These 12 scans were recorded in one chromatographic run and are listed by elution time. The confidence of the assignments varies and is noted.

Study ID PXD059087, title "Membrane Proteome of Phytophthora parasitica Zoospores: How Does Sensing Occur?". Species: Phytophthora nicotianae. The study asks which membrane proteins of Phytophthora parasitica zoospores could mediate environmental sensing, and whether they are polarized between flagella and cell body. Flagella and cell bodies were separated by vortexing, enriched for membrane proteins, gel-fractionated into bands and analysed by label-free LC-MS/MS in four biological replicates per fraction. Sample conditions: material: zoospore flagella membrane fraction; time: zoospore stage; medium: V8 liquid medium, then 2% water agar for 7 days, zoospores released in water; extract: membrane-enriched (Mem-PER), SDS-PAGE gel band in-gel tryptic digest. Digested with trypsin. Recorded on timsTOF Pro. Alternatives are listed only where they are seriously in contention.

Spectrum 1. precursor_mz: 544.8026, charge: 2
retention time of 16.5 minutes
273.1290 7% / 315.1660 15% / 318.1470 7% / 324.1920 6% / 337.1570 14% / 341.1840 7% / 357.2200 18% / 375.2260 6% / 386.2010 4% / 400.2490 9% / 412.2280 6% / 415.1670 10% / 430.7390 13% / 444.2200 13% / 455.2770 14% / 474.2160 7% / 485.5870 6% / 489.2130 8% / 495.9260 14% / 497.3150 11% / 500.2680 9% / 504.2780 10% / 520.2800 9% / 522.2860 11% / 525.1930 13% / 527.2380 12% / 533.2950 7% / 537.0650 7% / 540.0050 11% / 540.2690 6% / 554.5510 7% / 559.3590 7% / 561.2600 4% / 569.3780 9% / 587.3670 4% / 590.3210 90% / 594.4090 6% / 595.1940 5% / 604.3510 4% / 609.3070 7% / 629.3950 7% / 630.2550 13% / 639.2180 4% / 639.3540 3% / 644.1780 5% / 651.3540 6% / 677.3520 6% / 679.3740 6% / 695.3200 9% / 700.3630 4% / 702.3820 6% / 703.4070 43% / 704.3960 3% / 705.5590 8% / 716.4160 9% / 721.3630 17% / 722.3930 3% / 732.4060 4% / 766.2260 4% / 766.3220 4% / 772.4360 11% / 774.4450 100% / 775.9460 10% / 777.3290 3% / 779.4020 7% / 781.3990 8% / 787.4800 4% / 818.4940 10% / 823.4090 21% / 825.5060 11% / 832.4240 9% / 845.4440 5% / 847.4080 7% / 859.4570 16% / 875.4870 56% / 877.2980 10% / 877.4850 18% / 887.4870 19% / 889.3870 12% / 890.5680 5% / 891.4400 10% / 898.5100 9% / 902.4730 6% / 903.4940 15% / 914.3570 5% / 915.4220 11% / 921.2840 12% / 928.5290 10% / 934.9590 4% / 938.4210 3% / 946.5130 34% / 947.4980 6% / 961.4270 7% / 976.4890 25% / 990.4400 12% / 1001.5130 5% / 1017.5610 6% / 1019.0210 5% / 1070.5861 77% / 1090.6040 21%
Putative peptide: AAATAIGSALDK (prob. 99%)
Labelled peaks: 315.1660 b4, 357.2200 y3-18, 375.2260 y3, 386.2010 b5, 500.2680 y11-18^2, 533.2950 y5, 590.3210 y6, 703.4070 y7, 774.4450 y8, 875.4870 y9, 946.5130 y10, 1017.5610 y11

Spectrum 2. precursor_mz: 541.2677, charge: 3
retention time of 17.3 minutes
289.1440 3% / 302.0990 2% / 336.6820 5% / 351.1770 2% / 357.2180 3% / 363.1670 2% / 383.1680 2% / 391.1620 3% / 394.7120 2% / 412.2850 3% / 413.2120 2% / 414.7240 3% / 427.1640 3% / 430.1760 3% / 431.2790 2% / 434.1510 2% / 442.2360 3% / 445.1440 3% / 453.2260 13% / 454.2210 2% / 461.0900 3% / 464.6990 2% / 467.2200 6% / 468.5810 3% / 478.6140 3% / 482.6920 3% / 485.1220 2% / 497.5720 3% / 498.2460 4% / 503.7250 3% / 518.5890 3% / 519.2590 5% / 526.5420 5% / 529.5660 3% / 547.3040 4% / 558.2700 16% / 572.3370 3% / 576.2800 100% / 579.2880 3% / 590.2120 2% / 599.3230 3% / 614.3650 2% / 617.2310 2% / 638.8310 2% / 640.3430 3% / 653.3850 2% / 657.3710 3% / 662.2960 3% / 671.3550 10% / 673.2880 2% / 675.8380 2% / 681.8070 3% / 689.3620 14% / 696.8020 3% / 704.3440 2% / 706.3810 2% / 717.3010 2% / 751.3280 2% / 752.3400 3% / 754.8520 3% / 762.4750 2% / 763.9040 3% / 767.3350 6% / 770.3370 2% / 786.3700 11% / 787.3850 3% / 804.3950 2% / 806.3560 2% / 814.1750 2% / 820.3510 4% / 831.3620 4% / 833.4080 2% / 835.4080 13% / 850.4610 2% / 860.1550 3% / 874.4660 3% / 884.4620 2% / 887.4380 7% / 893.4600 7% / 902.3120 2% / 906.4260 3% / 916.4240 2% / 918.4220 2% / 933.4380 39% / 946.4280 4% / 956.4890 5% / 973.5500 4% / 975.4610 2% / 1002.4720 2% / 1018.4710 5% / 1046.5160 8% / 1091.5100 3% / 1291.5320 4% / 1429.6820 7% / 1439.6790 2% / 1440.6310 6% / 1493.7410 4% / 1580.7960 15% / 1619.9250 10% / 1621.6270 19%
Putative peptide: LKN[Deamidated]GEGEGFLGTGADR (prob. 85%)
Labelled peaks: 302.0990 N[Deamidated]GE internal, 357.2180 b3, 391.1620 GEGF internal, 467.2200 b9^2, 519.2590 y5, 558.2700 y6-18, 576.2800 y6, 671.3550 y7-18, 681.8070 y14-18^2, 689.3620 y7, 754.8520 y15^2, 786.3700 b8, 893.4600 y9, 916.4240 b9-17, 933.4380 b9, 1046.5160 b10, 1429.6820 b15-18

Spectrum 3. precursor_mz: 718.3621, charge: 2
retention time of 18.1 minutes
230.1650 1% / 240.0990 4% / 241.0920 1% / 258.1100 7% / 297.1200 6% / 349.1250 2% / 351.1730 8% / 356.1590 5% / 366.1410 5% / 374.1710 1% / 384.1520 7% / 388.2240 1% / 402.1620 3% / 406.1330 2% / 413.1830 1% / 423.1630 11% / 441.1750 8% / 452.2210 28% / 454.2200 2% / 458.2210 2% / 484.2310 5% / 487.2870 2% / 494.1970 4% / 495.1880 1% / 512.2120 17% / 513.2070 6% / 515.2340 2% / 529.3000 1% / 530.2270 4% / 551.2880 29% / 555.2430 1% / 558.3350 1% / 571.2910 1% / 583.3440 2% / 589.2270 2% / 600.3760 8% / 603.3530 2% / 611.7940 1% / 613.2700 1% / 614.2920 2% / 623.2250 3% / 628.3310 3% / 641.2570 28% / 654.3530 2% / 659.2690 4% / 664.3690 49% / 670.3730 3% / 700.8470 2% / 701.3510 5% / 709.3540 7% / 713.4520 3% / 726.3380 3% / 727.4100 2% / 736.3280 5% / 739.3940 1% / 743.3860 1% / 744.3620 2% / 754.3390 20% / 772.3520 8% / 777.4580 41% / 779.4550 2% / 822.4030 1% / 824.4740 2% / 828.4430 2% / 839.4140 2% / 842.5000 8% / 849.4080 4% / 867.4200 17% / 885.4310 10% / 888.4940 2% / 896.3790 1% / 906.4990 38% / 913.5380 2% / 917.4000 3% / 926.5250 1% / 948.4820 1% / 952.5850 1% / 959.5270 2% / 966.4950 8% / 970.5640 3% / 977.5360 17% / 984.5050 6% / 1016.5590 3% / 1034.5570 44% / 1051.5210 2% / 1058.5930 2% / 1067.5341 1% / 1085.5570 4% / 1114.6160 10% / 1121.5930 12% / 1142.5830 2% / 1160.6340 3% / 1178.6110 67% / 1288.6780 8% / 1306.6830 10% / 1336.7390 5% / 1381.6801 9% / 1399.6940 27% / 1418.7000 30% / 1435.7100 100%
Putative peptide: EQGSGAEILVTGM[Oxidation]K (prob. 99%)
Labelled peaks: 240.0990 b2-18, 258.1100 b2, 297.1200 b3-18, 351.1730 y3, 374.1710 a4, 384.1520 b4-18, 388.2240 y4-64, 402.1620 b4, 441.1750 b5-18, 452.2210 y4, 487.2870 y5-64, 512.2120 b6-18, 513.2070 b6-17, 530.2270 b6, 551.2880 y5, 600.3760 y6-64, 641.2570 b7-18, 659.2690 b7, 664.3690 y6, 709.3540 precursor-18^2, 754.3390 b8-18, 772.3520 b8, 777.4580 y7, 842.5000 y8-64, 867.4200 b9-18, 885.4310 b9, 888.4940 y8-18, 906.4990 y8, 913.5380 y9-64, 959.5270 y9-18, 966.4950 b10-18, 970.5640 y10-64, 977.5360 y9, 984.5050 b10, 1016.5590 y10-18, 1034.5570 y10, 1067.5341 b11-18, 1085.5570 b11, 1114.6160 y12-64, 1121.5930 y11, 1142.5830 b12, 1178.6110 y12, 1288.6780 y13-18, 1306.6830 y13, 1435.7100 precursor

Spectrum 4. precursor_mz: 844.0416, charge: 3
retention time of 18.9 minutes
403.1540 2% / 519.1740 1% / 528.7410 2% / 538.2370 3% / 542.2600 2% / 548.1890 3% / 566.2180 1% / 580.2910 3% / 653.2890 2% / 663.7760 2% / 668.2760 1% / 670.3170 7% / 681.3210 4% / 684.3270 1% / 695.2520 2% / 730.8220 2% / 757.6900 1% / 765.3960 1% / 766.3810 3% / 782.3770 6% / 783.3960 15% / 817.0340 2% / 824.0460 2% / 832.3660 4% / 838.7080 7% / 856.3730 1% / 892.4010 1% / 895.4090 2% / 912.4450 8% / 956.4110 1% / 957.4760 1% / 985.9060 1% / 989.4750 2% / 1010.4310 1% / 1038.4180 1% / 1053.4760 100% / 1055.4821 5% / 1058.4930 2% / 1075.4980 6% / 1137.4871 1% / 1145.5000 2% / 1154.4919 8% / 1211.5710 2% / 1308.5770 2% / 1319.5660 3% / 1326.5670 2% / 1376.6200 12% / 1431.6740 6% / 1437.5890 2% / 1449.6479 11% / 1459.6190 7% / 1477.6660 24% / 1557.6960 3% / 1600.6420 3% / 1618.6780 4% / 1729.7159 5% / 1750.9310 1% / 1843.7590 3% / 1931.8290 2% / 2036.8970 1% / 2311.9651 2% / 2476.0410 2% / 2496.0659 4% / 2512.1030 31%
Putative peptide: QLQDGQIEYEDGTPC[Propionamide]TTSQM[Oxidation]AK (prob. 90%)
Labelled peaks: 542.2600 b5, 653.2890 b6-17, 663.7760 y12^2, 670.3170 b6, 681.3210 y6, 765.3960 b7-18, 766.3810 b7-17, 782.3770 y7, 783.3960 b7, 895.4090 b8-17, 912.4450 b8, 956.4110 y8, 989.4750 y9-64, 1053.4760 y9, 1058.4930 b9-17, 1075.4980 b9, 1137.4871 y10-17, 1308.5770 y12-18, 1319.5660 b11, 1326.5670 y12, 1376.6200 b12, 1437.5890 y13-18, 1449.6479 a13, 1459.6190 b13-18, 1477.6660 b13, 1557.6960 b14-17, 1600.6420 y14-18, 1618.6780 y14, 1729.7159 y15-18, 1843.7590 y16-17

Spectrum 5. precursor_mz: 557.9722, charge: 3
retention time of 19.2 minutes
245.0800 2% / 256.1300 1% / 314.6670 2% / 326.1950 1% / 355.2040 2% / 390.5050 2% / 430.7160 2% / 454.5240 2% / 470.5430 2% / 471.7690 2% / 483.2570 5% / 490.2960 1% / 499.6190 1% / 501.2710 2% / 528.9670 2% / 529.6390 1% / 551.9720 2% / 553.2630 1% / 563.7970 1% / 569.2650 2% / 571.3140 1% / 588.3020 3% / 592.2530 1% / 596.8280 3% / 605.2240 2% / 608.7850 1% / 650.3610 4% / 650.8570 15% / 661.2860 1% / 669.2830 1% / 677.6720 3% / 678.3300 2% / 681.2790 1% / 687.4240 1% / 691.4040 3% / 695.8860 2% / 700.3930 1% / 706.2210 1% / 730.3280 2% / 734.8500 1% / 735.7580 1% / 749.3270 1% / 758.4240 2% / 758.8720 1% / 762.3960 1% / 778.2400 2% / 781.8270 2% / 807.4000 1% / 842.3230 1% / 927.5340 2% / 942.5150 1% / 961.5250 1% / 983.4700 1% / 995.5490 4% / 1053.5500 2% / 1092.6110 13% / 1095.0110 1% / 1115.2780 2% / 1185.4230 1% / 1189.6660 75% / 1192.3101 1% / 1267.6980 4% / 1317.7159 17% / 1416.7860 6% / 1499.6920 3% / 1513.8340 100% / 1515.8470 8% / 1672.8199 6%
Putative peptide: SAPVQPPPAHSLLETK (prob. 90%)
Labelled peaks: 256.1300 b3, 355.2040 b4, 483.2570 b5, 490.2960 y4, 528.9670 y15^3, 551.9720 precursor-18^3, 650.3610 y12-18^2, 650.8570 y12-17^2, 700.3930 y13-17^2, 995.5490 y9, 1092.6110 y10, 1189.6660 y11, 1317.7159 y12, 1416.7860 y13, 1513.8340 y14

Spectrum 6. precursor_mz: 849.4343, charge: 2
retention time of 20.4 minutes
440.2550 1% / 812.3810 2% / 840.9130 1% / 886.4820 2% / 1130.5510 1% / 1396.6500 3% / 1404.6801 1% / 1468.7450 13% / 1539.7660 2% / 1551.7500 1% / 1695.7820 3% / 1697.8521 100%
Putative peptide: TGAPIQEDPSSHALFK (prob. 90%)
Labelled peaks: 440.2550 b5, 812.3810 b8, 840.9130 precursor-17^2, 886.4820 y8, 1130.5510 y10, 1404.6801 b14, 1468.7450 y13, 1551.7500 b15, 1697.8521 precursor

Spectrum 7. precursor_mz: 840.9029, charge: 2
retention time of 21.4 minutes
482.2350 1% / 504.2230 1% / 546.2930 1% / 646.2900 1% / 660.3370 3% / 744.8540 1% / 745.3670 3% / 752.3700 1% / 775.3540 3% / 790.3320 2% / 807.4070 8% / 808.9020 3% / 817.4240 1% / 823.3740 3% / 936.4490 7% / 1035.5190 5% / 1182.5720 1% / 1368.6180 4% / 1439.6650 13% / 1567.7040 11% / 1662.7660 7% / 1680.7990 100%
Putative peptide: IQAGEM[Oxidation]VEFNN[Deamidated]GNIK (prob. 85%) / IQAGEM[Oxidation]VEFNNGN[Deamidated]IK (prob. 15%)
Positional isomers that this scan does not fully resolve.
Labelled peaks for the first candidate: 482.2350 b5-17, 546.2930 y5, 646.2900 b6, 660.3370 y6, 745.3670 b7, 775.3540 y14-18^2, 807.4070 y7, 808.9020 precursor-64^2, 936.4490 y8, 1035.5190 y9, 1368.6180 y12, 1439.6650 y13, 1567.7040 y14, 1680.7990 precursor

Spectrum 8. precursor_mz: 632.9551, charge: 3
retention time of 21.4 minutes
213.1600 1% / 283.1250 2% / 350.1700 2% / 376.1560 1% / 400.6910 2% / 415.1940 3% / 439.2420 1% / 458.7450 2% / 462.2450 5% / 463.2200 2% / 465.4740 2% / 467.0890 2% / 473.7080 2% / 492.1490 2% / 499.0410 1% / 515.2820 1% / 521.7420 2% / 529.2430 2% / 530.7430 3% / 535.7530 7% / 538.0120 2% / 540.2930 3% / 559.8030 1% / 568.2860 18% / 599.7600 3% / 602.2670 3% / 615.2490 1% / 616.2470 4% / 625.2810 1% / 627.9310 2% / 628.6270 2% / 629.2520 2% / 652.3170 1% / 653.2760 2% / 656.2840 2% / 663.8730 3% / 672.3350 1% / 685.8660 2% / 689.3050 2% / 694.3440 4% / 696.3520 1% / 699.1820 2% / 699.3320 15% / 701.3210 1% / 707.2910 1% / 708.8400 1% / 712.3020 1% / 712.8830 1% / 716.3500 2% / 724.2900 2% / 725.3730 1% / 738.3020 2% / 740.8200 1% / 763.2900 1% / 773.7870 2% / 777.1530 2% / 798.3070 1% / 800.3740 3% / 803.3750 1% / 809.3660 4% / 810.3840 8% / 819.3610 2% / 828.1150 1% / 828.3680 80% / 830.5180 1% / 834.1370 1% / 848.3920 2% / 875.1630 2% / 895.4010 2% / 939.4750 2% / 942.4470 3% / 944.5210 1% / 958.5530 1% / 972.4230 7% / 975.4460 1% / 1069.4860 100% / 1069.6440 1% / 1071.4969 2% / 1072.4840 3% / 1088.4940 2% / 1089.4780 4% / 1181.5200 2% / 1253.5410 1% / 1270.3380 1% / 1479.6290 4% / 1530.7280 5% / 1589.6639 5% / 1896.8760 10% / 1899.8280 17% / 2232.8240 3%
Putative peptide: GRPGAEMEPYDFEAAEK (prob. 99%)
Labelled peaks: 350.1700 b7^2, 439.2420 b5, 463.2200 b9^2, 540.2930 a6, 568.2860 b6, 599.7600 y10^2, 602.2670 b11^2, 615.2490 PGAEME internal, 656.2840 y11-18^2, 694.3440 y6, 699.3320 b7, 800.3740 a8, 809.3660 y7, 828.3680 b8, 972.4230 y8, 1069.4860 y9, 1088.4940 b10, 1181.5200 y10-17, 1479.6290 b13

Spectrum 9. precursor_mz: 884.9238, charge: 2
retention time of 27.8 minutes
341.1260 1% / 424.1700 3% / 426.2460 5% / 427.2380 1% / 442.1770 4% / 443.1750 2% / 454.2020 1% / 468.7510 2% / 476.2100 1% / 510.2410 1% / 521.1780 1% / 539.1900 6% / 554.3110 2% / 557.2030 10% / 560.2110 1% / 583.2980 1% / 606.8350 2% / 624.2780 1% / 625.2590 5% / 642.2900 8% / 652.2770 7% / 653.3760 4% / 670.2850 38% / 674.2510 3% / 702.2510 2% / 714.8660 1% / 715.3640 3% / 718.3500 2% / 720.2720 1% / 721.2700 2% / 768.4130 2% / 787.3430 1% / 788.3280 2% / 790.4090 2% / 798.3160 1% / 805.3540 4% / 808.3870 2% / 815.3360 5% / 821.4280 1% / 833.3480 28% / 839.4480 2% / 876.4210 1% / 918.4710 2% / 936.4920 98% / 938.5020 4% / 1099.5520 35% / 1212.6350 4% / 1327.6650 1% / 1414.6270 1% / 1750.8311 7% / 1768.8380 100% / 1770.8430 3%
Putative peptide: N[Ammonia-loss]GWTDLYPADVQAHAK (prob. 70%)
Labelled peaks: 341.1260 b3, 424.1700 b4-18, 426.2460 y4, 442.1770 b4, 468.7510 y9^2, 539.1900 b5-18, 554.3110 y5, 557.2030 b5, 642.2900 a6, 652.2770 b6-18, 653.3760 y6, 670.2850 b6, 714.8660 y13^2, 768.4130 y7, 805.3540 a7, 815.3360 b7-18, 821.4280 y8-18, 833.3480 b7, 839.4480 y8, 876.4210 precursor-17^2, 918.4710 y9-18, 936.4920 y9, 1099.5520 y10, 1212.6350 y11, 1327.6650 y12, 1414.6270 b13, 1768.8380 precursor

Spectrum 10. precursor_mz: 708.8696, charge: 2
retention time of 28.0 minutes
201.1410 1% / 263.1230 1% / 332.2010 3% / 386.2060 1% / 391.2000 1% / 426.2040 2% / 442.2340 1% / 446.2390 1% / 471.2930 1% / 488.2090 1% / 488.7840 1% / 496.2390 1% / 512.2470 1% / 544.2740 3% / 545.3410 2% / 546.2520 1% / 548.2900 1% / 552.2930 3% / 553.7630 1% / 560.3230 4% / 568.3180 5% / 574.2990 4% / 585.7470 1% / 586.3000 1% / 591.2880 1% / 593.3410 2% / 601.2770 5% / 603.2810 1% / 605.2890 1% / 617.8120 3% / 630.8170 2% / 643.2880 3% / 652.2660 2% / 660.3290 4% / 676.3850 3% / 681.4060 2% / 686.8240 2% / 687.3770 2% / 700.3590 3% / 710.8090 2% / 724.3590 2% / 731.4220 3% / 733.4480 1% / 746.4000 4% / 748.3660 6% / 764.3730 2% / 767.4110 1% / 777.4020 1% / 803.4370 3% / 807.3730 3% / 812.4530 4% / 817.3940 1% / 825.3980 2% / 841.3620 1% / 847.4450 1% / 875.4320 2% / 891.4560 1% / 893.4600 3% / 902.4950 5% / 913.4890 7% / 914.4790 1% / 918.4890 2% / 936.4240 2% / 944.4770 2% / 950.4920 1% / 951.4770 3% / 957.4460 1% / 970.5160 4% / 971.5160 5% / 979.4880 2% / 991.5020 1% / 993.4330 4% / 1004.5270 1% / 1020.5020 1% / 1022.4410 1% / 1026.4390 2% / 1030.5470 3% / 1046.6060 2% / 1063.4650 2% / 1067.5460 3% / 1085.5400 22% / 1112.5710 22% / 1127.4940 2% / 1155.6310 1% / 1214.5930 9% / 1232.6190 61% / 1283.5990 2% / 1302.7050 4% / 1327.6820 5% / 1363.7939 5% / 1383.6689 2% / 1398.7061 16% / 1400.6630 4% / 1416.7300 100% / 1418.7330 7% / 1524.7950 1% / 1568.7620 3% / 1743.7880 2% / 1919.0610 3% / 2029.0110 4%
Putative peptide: ALFN[Deamidated]GTMIVHAGGK (prob. 95%)
Labelled peaks: 332.2010 b3, 568.3180 y6, 605.2890 b6, 681.4060 y7, 700.3590 precursor-17^2, 812.4530 y8, 913.4890 y9, 970.5160 y10, 971.5160 y10+i, 1067.5460 b10-18, 1085.5400 b10, 1214.5930 y12-18, 1232.6190 y12, 1327.6820 y13-18, 1416.7300 precursor

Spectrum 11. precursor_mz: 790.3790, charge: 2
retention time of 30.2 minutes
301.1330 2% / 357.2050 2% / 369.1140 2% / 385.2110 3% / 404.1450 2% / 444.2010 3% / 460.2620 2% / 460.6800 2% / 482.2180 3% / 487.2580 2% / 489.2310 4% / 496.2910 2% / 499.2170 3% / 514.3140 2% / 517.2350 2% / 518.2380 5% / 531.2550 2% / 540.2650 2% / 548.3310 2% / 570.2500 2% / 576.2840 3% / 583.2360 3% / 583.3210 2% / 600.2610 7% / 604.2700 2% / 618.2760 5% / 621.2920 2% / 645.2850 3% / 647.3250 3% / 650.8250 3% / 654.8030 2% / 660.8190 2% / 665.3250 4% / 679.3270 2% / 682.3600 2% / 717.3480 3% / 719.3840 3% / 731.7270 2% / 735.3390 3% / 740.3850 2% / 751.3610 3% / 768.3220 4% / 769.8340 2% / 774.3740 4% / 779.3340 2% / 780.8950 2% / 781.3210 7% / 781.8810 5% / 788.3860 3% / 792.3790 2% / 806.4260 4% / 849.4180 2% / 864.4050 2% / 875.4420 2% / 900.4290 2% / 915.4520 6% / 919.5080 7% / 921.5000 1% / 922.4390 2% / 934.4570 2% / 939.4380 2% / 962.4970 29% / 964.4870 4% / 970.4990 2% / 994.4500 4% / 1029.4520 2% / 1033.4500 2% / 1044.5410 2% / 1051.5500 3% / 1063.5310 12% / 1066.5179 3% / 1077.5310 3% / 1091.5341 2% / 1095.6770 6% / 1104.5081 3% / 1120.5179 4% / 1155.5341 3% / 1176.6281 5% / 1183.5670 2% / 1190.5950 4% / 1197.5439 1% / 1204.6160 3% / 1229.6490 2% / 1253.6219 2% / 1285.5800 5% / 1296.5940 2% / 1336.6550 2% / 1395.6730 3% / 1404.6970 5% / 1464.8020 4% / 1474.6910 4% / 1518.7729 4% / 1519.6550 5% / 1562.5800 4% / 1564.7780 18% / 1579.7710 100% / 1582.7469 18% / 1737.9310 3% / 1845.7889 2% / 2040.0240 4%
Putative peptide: SSNN[Deamidated]ITPTVFEDVR (prob. 25%) / SSN[Deamidated]NITPTVFEDVR (prob. 15%)
Positional isomers that this scan does not fully resolve.
Labelled peaks for the first candidate: 404.1450 b4, 489.2310 a5, 499.2170 b5-18, 517.2350 b5, 600.2610 b6-18, 618.2760 b6, 647.3250 y5-18, 665.3250 y5, 781.8810 precursor-17^2, 915.4520 b9, 962.4970 y8, 1063.5310 y9, 1176.6281 y10, 1474.6910 y13-18, 1579.7710 precursor

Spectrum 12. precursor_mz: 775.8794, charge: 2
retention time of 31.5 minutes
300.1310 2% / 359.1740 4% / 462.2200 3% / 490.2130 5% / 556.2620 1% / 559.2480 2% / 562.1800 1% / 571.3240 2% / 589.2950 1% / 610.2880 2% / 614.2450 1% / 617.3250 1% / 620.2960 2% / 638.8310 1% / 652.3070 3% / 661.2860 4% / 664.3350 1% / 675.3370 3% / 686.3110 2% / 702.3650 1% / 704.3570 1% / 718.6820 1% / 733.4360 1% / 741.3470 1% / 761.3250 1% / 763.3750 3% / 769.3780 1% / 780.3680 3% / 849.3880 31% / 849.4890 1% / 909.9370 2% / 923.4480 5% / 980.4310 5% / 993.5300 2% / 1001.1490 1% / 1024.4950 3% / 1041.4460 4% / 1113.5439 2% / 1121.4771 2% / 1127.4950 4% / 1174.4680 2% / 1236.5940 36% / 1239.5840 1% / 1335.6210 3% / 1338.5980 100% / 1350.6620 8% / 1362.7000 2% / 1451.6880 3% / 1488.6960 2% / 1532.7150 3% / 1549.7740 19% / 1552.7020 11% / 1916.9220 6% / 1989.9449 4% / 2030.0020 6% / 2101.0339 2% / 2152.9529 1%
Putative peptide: AEIPDTPIVC[Carbamidomethyl]FC[Carbamidomethyl]K as its M+1 isotope (prob. 70%)
Labelled peaks: 462.2200 y7^2, 610.2880 y10-17^2, 614.2450 y4, 675.3370 y11^2, 923.4480 y7, 1024.4950 y8, 1236.5940 y10